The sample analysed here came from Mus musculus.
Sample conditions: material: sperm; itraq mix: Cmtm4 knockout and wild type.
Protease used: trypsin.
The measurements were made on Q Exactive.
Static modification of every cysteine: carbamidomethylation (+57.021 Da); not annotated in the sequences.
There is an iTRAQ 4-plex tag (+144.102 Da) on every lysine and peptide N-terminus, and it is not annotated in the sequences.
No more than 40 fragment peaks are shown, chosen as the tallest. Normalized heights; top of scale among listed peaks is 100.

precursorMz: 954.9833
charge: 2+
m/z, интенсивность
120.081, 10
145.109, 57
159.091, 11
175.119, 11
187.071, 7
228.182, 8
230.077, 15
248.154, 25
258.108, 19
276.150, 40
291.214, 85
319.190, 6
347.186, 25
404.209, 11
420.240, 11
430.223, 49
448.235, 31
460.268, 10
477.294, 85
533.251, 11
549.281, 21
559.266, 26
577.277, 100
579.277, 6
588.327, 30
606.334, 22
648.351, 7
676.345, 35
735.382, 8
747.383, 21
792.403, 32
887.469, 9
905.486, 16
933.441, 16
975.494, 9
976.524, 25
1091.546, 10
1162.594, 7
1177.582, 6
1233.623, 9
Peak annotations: 291.214 y1, 477.294 y2, 606.334 y3, 735.382 y4, 792.403 y5, 905.486 y6, 976.524 y7, 1091.546 y8, 1162.594 y9, 1233.623 y10, 276.150 b1, 347.186 b2, 448.235 b3, 577.277 b4, 676.345 b5, 747.383 b6, 933.441 b8, 460.268 y2-17, 588.327 y3-18, 887.469 y6-18, 430.223 b3-18, 559.266 b4-18, 248.154 a1, 319.190 a2, 420.240 a3, 549.281 a4, 648.351 a5, 187.071 int AD, 258.108 int AAD, 159.091 imm W, 145.109 whole tag
Top candidate: MATEVAADALGEEWK
Conf.: 99%
Other contenders: none close
Chemical formula: C78[13C]6H133N19[15N]2O27S
Precursor mass error: -1.2 ppm
Intensity explained: 91%
Bonds covered: 14 of 14
Taxon: Mus musculus
Neutral mass: 1907.952 Da
Residues whose order the peaks leave open: none